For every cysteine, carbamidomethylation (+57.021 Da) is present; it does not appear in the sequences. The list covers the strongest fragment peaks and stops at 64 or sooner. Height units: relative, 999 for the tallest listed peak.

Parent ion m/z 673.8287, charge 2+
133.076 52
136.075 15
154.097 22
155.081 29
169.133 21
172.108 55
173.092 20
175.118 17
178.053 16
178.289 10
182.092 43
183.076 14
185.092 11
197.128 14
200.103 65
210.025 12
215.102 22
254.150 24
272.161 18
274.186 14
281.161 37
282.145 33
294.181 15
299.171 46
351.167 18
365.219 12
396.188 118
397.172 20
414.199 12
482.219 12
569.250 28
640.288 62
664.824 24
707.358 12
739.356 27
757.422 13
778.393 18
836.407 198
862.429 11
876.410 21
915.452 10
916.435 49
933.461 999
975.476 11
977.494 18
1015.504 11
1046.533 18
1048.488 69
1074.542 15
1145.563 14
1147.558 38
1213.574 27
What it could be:
* QAVDPPVASFCR 99%
PTMs: only the fixed ones
Chemical formula: C58H91N17O18S
Calculated monoisotopic mass: 1345.6449 Da
Matched intensity: 82%
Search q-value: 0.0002
Source protein: Nucleolar protein 6 (Nol6, Q8R5K4)
Protein positions: 1030-1041
Order not fixed by the main ion series: Q1-A2, F10-C11
Fragment assignments:
ion	m/z
internal PV-28	169.133
a2	172.108
y1	175.118
b2-18	182.092
b2-17	183.076
internal PV	197.128
b2	200.103
internal VD	215.102
b3-18	281.161
b3-17	282.145
internal PPV	294.181
b3	299.171
internal PPVA	365.219
b4-18	396.188
b4-17	397.172
b4	414.199
y3	482.219
y4	569.250
y5	640.288
precursor-18^2	664.824
y6	739.356
y7	836.407
y8-18	915.452
y8-17	916.435
y8	933.461
y9	1048.488
y10	1147.558

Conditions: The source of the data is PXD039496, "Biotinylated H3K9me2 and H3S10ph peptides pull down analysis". The material is from Mus musculus. Conditions of this sample: strain: EGFP-SSC cell line; material: spermatogonial stem cell lysate; time: 48 h differentiation co-culture; extract: biotin-streptavidin peptide pull-down, on-bead digest. Digestion of the proteins employed trypsin. Instrument | Orbitrap Fusion Lumos. The peak lists were processed by MaxQuant, which moves fragments of known charge to their 1+ m/z.